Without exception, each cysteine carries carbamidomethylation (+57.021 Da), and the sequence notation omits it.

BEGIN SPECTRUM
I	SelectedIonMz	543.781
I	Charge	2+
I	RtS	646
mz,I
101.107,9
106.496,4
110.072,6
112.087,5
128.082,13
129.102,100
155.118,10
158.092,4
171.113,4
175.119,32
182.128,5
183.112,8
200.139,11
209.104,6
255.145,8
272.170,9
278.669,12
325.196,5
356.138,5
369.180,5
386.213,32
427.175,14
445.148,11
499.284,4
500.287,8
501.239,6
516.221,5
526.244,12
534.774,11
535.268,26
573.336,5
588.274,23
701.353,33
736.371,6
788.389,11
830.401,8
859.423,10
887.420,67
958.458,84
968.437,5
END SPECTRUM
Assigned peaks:
y1 175.12
y2 272.17
y3 386.21
y4 501.24
y5 588.27
y7 830.40
y8 887.42
y9 958.46
b2 200.14
b5 499.28
b7 701.35
y1-NH3 158.09
y2-NH3 255.15
b2-H2O 182.13
b2-NH3 183.11
b4-NH3 369.18
a1 101.11
precursor-H2O^2+ 534.77
precursor-NH3^2+ 535.27
Imm-R-NH3 112.09
Possible identities:
* KAGELSDNPR 0.99
Formula: C44H75N15O17
Calculated mass: 1085.5465 Da
Share of listed intensity explained: 61%
Measured neutral mass: 1085.547 Da
Stretches of unproven order: E4-L5

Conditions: Derived from Marchantia polymorpha. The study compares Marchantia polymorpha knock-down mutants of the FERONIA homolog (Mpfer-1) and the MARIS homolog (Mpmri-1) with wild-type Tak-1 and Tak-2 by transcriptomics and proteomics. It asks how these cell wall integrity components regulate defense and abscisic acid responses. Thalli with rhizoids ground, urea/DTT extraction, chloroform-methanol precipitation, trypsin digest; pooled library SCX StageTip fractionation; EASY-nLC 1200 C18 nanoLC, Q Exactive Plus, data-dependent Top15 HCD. The sample: run type: fraction series; material: thallus with rhizoids; pooled conditions: Tak-1, Tak-2, Mpfer-1, Mpmri-1; extract: strong cation exchange fractionation; fraction: SCX fraction 8. Proteins were digested with trypsin. MS/MS on Q Exactive Plus, fragmentation by HCD.